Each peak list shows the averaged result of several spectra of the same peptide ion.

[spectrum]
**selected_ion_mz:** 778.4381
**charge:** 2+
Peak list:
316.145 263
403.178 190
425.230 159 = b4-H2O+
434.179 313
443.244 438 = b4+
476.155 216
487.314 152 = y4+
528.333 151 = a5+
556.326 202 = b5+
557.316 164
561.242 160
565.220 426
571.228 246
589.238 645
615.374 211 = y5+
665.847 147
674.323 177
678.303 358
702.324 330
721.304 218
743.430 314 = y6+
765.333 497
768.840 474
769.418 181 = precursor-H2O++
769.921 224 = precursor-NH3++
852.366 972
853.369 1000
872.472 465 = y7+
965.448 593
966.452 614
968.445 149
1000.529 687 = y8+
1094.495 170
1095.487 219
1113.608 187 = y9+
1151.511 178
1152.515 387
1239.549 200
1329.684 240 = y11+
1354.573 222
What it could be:
* LLSEIQEQQNLLK, near certain, 99%
Elemental formula: C68H118N18O23 | Calculated mass: 1554.8617 Da | Explained intensity: 27% | Backbone bonds with an ion: 7 of 12

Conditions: The sample was obtained from Zea mays. Precursor fragmentation: CID.